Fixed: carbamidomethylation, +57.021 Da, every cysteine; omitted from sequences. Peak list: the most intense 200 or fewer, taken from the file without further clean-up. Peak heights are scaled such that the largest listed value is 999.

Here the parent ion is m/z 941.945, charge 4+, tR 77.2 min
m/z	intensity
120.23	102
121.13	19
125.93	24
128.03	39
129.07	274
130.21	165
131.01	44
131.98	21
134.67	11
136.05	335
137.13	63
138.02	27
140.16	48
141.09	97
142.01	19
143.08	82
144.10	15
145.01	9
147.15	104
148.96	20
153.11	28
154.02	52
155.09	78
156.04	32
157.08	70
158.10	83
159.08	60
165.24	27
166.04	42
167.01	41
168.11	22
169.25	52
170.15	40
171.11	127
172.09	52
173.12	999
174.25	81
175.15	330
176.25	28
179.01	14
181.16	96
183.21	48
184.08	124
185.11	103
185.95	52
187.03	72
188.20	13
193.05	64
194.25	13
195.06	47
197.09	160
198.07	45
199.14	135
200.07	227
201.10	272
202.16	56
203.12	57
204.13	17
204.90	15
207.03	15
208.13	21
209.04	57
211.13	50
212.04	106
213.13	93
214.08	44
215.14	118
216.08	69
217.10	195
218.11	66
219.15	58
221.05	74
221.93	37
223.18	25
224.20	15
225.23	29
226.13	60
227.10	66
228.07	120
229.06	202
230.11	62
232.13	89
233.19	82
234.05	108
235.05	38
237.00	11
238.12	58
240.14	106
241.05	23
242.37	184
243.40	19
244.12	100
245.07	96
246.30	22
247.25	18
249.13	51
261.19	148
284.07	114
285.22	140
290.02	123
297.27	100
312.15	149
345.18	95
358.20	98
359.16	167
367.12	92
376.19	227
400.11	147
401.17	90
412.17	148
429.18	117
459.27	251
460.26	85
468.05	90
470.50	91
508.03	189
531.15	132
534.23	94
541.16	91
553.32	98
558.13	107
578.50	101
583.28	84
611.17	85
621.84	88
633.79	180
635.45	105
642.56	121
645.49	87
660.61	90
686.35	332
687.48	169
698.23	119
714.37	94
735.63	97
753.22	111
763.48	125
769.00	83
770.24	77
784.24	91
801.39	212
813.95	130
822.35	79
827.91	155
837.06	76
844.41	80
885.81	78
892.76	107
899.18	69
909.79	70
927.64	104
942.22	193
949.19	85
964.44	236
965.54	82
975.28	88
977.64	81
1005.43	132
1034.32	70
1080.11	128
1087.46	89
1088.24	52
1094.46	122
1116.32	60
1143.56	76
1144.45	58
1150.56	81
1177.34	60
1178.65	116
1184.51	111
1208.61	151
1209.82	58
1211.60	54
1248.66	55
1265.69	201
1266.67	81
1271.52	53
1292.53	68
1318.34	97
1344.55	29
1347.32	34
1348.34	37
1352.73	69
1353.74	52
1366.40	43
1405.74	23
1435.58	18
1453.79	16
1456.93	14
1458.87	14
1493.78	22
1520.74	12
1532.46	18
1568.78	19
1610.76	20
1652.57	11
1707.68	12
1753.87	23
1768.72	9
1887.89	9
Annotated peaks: 175.15 y1; 312.15 y2; 459.27 y3; 686.35 y6; 801.39 y7; 964.44 y8; 1208.61 y10; 1265.69 y11; 1352.73 y12; 827.91 y16^2; 201.10 b2; 429.18 b4; 1094.46 y9-NH3; 1248.66 y11-NH3; 412.17 b4-NH3; 714.37 b7-H2O; 173.12 a2; 158.10 y1-NH3 or b3^2; 136.05 imm(Y); 460.26 y3 13C; 687.48 y6 13C; 965.54 y8 13C; 1266.67 y11 13C; 1353.74 y12 13C
Best hit: TVNNFVGLAQGTKDYSTENASGGTSGPFYDGAVFHR - 90%
Mods: none | Formula: C165H242N46O56 | Monoisotopic mass: 3763.7503 Da | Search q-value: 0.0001 | Organism: Mycolicibacterium smegmatis

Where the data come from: Sample organism: Mycolicibacterium smegmatis. Experimental condition: material: whole cells; medium: Middlebrook 7H9; time: mid-exponential phase (OD600 0.8); genotype: nagA deletion mutant. Proteolysis was carried out with trypsin. Instrument of acquisition: Orbitrap Fusion. Expect fragment mass errors of up to 0.5 m/z.